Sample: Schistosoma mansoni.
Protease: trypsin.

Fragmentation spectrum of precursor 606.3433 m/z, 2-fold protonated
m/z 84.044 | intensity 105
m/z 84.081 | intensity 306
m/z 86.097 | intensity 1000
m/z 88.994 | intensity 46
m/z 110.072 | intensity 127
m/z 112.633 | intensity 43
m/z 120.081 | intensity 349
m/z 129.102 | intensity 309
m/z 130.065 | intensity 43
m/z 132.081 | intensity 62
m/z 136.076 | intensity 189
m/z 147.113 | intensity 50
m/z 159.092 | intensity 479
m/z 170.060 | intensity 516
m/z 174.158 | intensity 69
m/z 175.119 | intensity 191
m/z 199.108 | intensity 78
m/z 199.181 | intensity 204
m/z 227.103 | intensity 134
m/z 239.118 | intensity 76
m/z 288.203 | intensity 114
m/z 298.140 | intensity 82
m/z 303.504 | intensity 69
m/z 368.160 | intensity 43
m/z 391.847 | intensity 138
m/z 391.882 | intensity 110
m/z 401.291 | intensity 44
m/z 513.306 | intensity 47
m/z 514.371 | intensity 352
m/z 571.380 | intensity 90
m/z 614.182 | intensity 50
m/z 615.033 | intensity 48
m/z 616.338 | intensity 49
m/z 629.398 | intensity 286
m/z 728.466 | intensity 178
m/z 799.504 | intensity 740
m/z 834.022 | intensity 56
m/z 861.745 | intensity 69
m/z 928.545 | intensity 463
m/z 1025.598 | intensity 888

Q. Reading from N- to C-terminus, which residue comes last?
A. Arginine, i.e. R.

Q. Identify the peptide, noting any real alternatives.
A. WPEAVDILLR (near certain)

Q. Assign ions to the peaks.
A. {"y1": 175.119, "y2": 288.203, "y3": 401.291, "y4": 514.371, "y5": 629.398, "y6": 728.466, "y7": 799.504, "y8": 928.545, "y9": 1025.598, "y9(2+)": 513.306, "int(PE-CO)": 199.108, "int(PE)": 227.103, "int(PEA)": 298.140, "Imm-E-H2O": 84.044, "Imm-L/I": 86.097, "Imm-W": 159.092}

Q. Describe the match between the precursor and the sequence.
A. From the calculated m/z, 606.3428, an error of +0.9 ppm follows.

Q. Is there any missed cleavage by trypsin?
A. There are none.

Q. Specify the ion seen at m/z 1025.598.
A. The ion observed at m/z 1025.598 is y9. It represents the last 9 residues (PEAVDILLR), charge 1+.